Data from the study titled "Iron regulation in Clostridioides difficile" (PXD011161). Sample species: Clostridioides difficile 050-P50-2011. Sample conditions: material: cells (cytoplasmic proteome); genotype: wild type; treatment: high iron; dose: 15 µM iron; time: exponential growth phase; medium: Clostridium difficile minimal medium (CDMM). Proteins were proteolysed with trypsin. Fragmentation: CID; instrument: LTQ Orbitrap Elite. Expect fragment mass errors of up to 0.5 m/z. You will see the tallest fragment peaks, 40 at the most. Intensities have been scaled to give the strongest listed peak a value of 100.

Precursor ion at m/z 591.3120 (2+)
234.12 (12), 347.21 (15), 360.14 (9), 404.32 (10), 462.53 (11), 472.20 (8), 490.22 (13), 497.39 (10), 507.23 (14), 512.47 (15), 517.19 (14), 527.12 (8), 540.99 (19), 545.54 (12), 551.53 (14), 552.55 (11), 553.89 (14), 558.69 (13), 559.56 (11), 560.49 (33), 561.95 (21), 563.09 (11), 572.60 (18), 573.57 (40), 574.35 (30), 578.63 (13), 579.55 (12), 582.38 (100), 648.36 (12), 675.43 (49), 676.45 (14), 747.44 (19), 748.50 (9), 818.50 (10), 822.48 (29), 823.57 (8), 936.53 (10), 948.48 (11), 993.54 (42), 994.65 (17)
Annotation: 234.12 (y2); 347.21 (y3); 574.35 (y5); 675.43 (y6); 822.48 (y7); 936.53 (y8); 993.54 (y9); 497.39 (y9²⁺); 540.99 (y10²⁺); 360.14 (b4); 507.23 (b5); 948.48 (b9); 490.22 (b5-NH3); 582.38 (prec-H2O²⁺); 676.45 (y6 iso1); 823.57 (y7 iso1); 994.65 (y9 iso1)
Best candidate: TSGNFTNIISK
Est. probability: 99%
Monoisotopic mass: 1180.6088 Da | Mass error: +0.5 ppm | Explained intensity: 54% | Bonds covered: 8 of 10 | Precursor neutral mass: 1180.609 Da | Order not fixed by the main ion series: N7-I8, S10-K11